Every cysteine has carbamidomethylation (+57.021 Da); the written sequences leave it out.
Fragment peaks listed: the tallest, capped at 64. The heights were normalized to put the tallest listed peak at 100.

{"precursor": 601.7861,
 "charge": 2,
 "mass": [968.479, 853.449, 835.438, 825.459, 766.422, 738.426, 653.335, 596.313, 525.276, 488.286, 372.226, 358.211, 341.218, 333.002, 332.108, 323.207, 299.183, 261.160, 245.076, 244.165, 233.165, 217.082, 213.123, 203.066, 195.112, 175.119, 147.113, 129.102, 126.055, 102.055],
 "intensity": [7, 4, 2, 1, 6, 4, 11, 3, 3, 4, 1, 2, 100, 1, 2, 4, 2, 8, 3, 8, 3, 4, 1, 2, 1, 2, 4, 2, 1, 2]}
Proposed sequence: RAAPEAGLSDES [near certain]
Formula: C48H79N15O21
Precursor mass error: +0.1 ppm
Explained intensity: 25%
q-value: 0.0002
Measured neutral mass: 1201.558 Da
Assignments: 102.055 (Imm-E), 217.082 (y2-H2O), 299.183 (b3), 332.108 (y3-H2O), 525.276 (b5), 596.313 (b6), 653.335 (b7), 738.426 (a8), 766.422 (b8), 825.459 (a9), 835.438 (b9-H2O), 853.449 (b9), 968.479 (b10)

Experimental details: Peptides were generated by digestion with trypsin. Fragments with a clear isotope pattern were recalculated as singly charged ions.